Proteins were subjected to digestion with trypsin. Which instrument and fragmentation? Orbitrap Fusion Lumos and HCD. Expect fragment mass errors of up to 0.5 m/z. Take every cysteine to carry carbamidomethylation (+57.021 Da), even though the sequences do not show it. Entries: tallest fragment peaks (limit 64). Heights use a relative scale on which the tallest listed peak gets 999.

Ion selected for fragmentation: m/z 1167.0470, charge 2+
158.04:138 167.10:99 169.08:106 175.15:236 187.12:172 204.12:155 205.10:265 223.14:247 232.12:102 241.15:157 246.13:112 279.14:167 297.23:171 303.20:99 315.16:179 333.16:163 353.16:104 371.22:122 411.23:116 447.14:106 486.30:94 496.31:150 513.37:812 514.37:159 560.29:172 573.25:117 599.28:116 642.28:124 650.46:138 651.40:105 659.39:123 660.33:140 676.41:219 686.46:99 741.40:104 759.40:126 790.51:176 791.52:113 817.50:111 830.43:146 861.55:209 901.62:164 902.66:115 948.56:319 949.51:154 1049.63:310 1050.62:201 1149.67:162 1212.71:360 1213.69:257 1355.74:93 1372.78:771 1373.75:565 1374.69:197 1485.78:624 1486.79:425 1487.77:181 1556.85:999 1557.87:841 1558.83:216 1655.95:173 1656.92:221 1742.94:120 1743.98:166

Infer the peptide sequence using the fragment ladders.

Neutral mass 2332.079 Da (precursor m/z 1167.0470, 2+).

y series (read from the C-terminus; start 19.018, water plus a proton):
y1 175.15: +156.13 = R
y2 303.20: +128.05 = K/Q
y4 513.37: +210.17 = perhaps L/I + P (order unknown)
y5 676.41: +163.04 = Y
y6 790.51: +114.10 = N
y7 861.55: +71.04 = A
y8 948.56: +87.01 = S
y9 1049.63: +101.07 = T
y10 1212.71: +163.08 = Y
y11 1372.78: +160.07 = C(+57.02)
y12 1485.78: +113.00 = L/I
y13 1556.85: +71.07 = A
y14 1655.95: +99.10 = V
y15 1742.94: +86.99 = S
The whole peptide (MH+) lies 590.15 above the last y ion, matching residues left unassigned

The b-ion series, read from the N-terminus, with a start of 1.007 (one proton):
b2 232.12: +231.11 = perhaps A + C(+57.02) (order unknown)
b3 333.16: +101.04 = T
b(n) 447.14: +113.98 = tentatively N, or G + G

Given the precursor mass, the b ion at 447.14 and the y ion at 1742.94 break bonds that are 144.01 apart: perhaps G + S (order unknown)

These steps get as far as [231.11 Da]T[113.98 Da][144.01 Da]SVALCYTSANY[210.17 Da](K/Q)R, leaving the gaps open. I and L are not distinguished.

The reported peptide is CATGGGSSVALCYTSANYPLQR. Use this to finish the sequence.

The gap of 231.11 is C(cam)A, calculated 231.068.
The gap of 113.98 is GG, calculated 114.043.
The gap of 144.01 is GS, calculated 144.053.
The gap of 210.17 is PL, calculated 210.137.
Its calculated mass is 2332.058 Da, and the precursor gives 2332.079.

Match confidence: very high
Annotated peaks: 175.15 (y(1)) | 204.12 (a(2)) | 232.12 (b(2)) | 303.20 (y(2)) | 315.16 (b(3)-H2O) | 333.16 (b(3)) | 447.14 (b(5)) | 486.30 (b(6)-H2O) | 496.31 (y(4)-NH3) | 513.37 (y(4)) | 514.37 (y(4) M+1) | 573.25 (b(7)-H2O) | 659.39 (y(5)-NH3) | 660.33 (b(8)-H2O) | 676.41 (y(5)) | 759.40 (b(9)-H2O) | 790.51 (y(6)) | 791.52 (y(6) M+1) | 830.43 (b(10)-H2O) | 861.55 (y(7)) | 948.56 (y(8)) | 949.51 (y(8) M+1) | 1049.63 (y(9)) | 1050.62 (y(9) M+1) | 1212.71 (y(10)) | 1213.69 (y(10) M+1) | 1355.74 (y(11)-NH3) | 1372.78 (y(11)) | 1373.75 (y(11) M+1) | 1485.78 (y(12)) | 1486.79 (y(12) M+1) | 1556.85 (y(13)) | 1557.87 (y(13) M+1) | 1655.95 (y(14)) | 1656.92 (y(14) M+1) | 1742.94 (y(15))